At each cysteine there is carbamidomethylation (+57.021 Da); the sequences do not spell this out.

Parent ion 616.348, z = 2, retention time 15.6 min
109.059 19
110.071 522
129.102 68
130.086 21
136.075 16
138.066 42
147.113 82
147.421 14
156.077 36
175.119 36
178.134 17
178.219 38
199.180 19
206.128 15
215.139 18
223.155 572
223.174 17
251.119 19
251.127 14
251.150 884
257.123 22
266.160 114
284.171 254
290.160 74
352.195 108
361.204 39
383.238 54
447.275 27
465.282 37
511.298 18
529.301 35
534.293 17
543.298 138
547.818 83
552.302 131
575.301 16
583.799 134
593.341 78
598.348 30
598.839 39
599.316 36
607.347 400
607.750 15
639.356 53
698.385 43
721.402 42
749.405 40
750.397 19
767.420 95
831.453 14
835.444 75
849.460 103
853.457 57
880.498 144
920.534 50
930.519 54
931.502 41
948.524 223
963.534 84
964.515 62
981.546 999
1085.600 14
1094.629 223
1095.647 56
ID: HLTLQQQVHK 0.99
PTMs: none
Matched intensity: 85%
Measured neutral mass: 1230.681 Da
What each peak is:
mz,ion
110.071,immonium H
129.102,y1-H2O
130.086,y1-NH3
147.113,y1
215.139,int LT
223.155,a2
251.150,b2
257.123,int QQ
266.160,y2-H2O
284.171,y2
352.195,b3
361.204,b6++
383.238,y3
447.275,b4-H2O
465.282,b4
511.298,y4
534.293,b9-H2O++
543.298,b9++
547.818,y9++
593.341,b5
607.347,precursor-H2O++
639.356,y5
721.402,b6
767.420,y6
831.453,b7-H2O
849.460,b7
880.498,y7
920.534,a8
930.519,b8-H2O
931.502,b8-NH3
948.524,b8
963.534,y8-H2O
964.515,y8-NH3
981.546,y8
1094.629,y9
1095.647,y9 13C

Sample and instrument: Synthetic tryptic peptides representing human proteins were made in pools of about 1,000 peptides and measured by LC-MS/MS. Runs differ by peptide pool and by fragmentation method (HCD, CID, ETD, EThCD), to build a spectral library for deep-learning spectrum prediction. Sample conditions: run type: standard; material: synthetic tryptic peptide pool. The instrument in this experiment was Orbitrap Fusion ETD; ions were fragmented by HCD. The peptides are synthetic standards.